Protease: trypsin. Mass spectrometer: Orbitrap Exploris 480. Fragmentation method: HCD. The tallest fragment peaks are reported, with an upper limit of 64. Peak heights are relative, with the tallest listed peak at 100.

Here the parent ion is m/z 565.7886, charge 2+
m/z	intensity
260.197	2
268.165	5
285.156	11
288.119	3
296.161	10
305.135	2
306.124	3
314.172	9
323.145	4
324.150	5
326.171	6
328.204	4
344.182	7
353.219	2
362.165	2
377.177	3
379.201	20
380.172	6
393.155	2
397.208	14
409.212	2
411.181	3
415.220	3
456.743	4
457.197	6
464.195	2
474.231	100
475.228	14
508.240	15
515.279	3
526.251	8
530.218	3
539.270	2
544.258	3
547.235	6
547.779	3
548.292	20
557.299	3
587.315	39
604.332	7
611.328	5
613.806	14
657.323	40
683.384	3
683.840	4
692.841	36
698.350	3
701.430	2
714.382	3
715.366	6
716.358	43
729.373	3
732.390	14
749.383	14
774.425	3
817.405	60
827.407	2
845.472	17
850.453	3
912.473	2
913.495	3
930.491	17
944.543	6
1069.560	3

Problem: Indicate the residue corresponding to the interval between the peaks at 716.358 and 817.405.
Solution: The separation is 101.047, consistent with threonine (T) at residue mass 101.048.

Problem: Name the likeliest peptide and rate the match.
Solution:
1. EALTEIPSDR (confidence 0.99)

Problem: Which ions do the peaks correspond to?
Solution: y5-H2O²⁺ = 285.156; b3-H2O = 296.161; b3 = 314.172; LTE-H2O internal = 326.171; LTE internal = 344.182; y3 = 377.177; b4-H2O = 397.208; b4 = 415.220; y8-H2O²⁺ = 456.743; y4 = 474.231; b5-H2O = 526.251; b5 = 544.258; y5 = 587.315; y6-H2O = 698.350; y6 = 716.358; y7 = 817.405; y8-H2O = 912.473; y8 = 930.491
Likely also present: ANVLQESQLK/2 at m/z 565.31, with y2 = 260.197; y5 = 604.332; y6 = 732.390; y7 = 845.472; y8 = 944.543